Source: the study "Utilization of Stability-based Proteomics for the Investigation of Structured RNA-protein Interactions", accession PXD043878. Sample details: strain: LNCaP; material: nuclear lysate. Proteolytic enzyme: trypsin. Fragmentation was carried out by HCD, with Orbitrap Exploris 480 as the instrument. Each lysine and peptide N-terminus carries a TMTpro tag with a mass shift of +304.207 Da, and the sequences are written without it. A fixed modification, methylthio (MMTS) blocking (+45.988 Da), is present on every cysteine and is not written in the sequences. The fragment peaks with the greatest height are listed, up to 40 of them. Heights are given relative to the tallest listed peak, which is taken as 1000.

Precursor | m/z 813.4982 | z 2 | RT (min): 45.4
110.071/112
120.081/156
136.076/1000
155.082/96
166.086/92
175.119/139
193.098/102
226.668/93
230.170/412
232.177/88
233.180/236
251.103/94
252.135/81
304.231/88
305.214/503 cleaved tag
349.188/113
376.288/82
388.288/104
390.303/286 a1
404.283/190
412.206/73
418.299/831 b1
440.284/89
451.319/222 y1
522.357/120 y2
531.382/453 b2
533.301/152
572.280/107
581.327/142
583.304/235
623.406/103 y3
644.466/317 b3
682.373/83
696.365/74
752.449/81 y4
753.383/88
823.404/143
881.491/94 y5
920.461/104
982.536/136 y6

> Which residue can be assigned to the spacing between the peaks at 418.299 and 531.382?
The interval measures 113.083 and matches leucine or isoleucine (L/I), residue mass 113.084.

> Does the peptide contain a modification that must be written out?
The answer is no.

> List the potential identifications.
LIITEETAK 99%

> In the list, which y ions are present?
y1, y2, y3, y4, y5 and y6.

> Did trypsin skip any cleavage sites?
Count: 0.